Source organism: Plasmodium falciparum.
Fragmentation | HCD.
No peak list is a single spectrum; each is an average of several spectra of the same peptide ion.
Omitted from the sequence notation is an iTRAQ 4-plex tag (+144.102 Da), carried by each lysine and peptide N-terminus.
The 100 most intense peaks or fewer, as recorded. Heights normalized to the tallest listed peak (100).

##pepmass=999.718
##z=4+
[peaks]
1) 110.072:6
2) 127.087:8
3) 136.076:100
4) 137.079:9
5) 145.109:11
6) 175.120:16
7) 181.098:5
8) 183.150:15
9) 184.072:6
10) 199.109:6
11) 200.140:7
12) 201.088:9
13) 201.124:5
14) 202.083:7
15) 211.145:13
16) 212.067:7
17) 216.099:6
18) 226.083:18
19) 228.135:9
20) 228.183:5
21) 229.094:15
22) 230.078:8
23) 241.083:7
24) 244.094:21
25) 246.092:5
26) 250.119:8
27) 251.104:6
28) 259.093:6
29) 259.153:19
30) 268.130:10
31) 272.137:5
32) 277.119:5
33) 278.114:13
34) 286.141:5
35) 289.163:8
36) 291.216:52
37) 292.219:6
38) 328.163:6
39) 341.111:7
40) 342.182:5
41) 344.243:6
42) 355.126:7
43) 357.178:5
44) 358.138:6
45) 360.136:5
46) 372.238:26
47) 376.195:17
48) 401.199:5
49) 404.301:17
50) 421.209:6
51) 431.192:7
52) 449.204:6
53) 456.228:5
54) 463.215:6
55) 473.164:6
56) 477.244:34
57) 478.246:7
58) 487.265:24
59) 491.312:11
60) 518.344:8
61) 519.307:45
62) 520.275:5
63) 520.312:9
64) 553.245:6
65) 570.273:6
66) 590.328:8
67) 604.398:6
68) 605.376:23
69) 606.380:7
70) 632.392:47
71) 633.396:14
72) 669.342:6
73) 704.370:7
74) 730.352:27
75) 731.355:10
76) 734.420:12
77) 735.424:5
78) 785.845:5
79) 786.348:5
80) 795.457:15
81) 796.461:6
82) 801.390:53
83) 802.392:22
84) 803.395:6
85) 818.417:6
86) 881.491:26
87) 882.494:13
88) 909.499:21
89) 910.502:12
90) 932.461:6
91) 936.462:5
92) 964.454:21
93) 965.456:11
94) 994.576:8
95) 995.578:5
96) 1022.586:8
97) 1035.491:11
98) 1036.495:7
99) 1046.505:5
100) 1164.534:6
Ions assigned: 291.216 (y1 +K), 404.301 (y2 +I), 518.344 (y3 +N), 605.376 (y4 +S), 734.420 (y5 +E), 881.491 (y6 +F), 994.576 (y7 +I), 259.153 (b1 +N), 372.238 (b2 +L), 487.265 (b3 +D), 730.352 (b5 +EN), 801.390 (b6 +A), 964.454 (b7 +Y), 1035.491 (b8 +A), 1164.534 (b9 +E), 344.243 (a2), 936.462 (a7), 328.163 (NNV internal), 342.182 (PIM internal), 357.178 (NEI internal), 358.138 (NDQ internal), 360.136 (MNN internal), 456.228 (PIMN internal), 477.244 (IFES internal), 570.273 (PIMNN internal), 669.342 (PIMNNV internal), 136.076 (imm Y), 145.109 (whole tag), 137.079 (imm Y isotope), 292.219 (y1 isotope), 478.246 (IFES internal isotope), 606.380 (y4 isotope), 731.355 (b5 isotope), 735.424 (y5 isotope), 802.392 (b6 isotope), 803.395 (b6 2nd isotope), 882.494 (y6 isotope), 965.456 (b7 isotope), 995.578 (y7 isotope), 1036.495 (b8 isotope)
First choice: NLDENAYAEENYPIMNNVYNDQNEIFESNIK 99%
Mods: only the fixed ones
Formula: C168[13C]6H259N43[15N]2O61S
Calculated monoisotopic mass: 3994.8411 Da
Explained intensity: 52%